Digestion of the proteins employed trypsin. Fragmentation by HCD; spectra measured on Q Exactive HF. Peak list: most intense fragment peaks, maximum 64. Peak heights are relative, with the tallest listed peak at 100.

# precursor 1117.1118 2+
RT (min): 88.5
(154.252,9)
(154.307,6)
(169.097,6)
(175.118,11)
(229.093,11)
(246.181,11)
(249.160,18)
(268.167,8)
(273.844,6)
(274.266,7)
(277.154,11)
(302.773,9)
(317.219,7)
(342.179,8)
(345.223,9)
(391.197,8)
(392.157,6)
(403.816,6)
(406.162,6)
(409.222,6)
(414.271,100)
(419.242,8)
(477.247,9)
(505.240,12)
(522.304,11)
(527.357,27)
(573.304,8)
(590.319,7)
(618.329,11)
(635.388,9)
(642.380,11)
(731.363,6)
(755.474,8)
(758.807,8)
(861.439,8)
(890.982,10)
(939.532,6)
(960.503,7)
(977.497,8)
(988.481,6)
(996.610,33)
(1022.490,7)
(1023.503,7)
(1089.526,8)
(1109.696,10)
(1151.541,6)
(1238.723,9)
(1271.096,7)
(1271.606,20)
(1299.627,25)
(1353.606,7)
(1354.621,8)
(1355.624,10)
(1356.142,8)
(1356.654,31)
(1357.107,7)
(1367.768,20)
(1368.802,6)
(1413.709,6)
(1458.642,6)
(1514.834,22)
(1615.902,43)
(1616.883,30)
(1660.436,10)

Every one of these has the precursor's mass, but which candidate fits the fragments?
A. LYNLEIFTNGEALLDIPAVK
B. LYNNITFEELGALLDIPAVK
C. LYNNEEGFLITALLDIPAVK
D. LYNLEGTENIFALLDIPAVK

It's B: LYNNITFEELGALLDIPAVK.

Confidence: 99%
Assigned peaks: 246.181 -> y2 +VK, 317.219 -> y3 +A, 414.271 -> y4 +P, 527.357 -> y5 +I, 642.380 -> y6 +D, 755.474 -> y7 +L, 996.610 -> y10 +GAL, 1109.696 -> y11 +L, 1238.723 -> y12 +E, 1367.768 -> y13 +E, 1514.834 -> y14 +F, 1615.902 -> y15 +T, 277.154 -> b2 +LY, 391.197 -> b3 +N, 505.240 -> b4 +N, 618.329 -> b5 +I, 249.160 -> a2, 477.247 -> a4, 169.097 -> PA internal, 229.093 -> NN internal, 268.167 -> PAV internal, 342.179 -> NNI internal, 392.157 -> YNN internal, 406.162 -> FEE internal